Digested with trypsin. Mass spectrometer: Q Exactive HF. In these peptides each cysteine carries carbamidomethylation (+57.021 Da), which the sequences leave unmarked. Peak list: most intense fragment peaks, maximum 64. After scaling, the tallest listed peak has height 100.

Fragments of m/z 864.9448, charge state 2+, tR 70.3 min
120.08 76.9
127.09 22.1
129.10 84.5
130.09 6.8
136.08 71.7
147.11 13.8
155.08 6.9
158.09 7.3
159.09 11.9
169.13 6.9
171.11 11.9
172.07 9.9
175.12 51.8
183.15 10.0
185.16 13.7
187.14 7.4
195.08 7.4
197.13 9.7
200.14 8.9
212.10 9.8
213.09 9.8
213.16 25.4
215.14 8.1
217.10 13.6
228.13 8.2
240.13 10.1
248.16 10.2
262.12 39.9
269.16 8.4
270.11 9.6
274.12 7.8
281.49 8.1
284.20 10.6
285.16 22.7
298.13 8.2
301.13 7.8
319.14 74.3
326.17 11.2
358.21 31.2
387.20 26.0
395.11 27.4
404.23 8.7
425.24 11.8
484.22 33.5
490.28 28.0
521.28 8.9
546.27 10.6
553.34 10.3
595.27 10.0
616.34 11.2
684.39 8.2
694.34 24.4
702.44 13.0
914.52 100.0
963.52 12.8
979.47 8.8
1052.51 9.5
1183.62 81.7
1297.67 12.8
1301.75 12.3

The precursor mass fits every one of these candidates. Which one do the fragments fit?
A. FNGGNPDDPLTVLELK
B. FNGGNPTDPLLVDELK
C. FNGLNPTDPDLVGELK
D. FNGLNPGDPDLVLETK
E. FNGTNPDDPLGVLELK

D; FNGLNPGDPDLVLETK. b and y ions matched: 4 for A, 3 for B, 6 for C, 10 for D and 3 for E.

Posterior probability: 0.99
Fragment annotation: {"y8": 914.52, "y1-H2O": 129.10, "y11": 1183.62, "imm F": 120.08, "b3": 319.14, "b2": 262.12, "y4": 490.28, "int. NGL": 285.16, "y1": 147.11, "y6": 702.44, "y12": 1297.67, "int. PDLV": 425.24, "int. PDL": 326.17, "b5": 546.27, "y2": 248.16, "int. PGDPDL": 595.27, "b3-H2O": 301.13, "y1-NH3": 130.09}